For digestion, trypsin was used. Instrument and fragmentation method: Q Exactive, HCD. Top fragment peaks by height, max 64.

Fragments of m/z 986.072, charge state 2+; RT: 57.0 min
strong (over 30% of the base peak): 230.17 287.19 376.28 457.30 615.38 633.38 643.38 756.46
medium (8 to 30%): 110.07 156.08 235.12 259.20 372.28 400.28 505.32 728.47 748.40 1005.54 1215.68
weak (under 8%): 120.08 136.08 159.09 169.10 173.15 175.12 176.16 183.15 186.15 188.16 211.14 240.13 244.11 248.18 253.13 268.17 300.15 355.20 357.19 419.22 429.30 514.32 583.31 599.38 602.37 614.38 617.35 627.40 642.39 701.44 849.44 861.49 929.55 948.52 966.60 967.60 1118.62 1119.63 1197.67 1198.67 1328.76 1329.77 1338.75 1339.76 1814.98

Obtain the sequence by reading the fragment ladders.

The precursor is at m/z 986.072, its charge is 2+, and its neutral mass is 1970.129 Da.

y series, C-terminal end first, starting from the mass of water plus a proton (19.018):
y1 376.28: +357.26 = K(+229.16)
y2 505.32: +129.04 = E
y3 633.38: +128.06 = Q
y4 748.40: +115.02 = D
y5 861.49: +113.09 = L/I
y6 948.52: +87.03 = S
y7 1005.54: +57.02 = G
y8 1118.62: +113.08 = L/I
y9 1215.68: +97.06 = P
y10 1328.76: +113.08 = L/I
Step from the final y ion to the whole peptide (MH+): 642.38 = a gap that this step does not resolve

b-ion series, N-terminus onward, starting at 1.007 (a proton):
b1 287.19: +286.18 = G with the terminal +229.16
b2 400.28: +113.09 = L/I
b3 457.30: +57.02 = G
b4 643.38: +186.08 = W
b5 756.46: +113.08 = L/I
b7 966.60: +210.14 = a gap that fits L/I + P (order open)
b 1338.75: +372.15 = perhaps W + W
Interval from the last b ion to the full peptide (MH+ less H2O): 614.38 = a gap that this step does not resolve

With a calculated mass of 1970.124 Da, (tmt)-GIGWIPIGSLDQEK(tmt) is the matched peptide. The masses do not tell L from I, so that choice is not read from the ladders.

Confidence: 0.99
Fragment annotation:
immonium W	159.09
internal-IP-CO	183.15
internal-IP	211.14
tag ion	230.17
internal-GW	244.11
a1	259.20
internal-PIG	268.17
b1	287.19
internal-PIGS	355.20
internal-IGW	357.19
a2	372.28
y1	376.28
b2	400.28
a3	429.30
b3	457.30
y2	505.32
internal-PIGSLD	583.31
a4	615.38
y3	633.38
b4	643.38
a5	728.47
y4	748.40
b5	756.46
y5	861.49
y6	948.52
b7	966.60
y7	1005.54
y8	1118.62
y8 iso1	1119.63
y9-H2O	1197.67
y9-H2O iso1	1198.67
y9	1215.68
y10	1328.76
b11	1338.75
b11 iso1	1339.76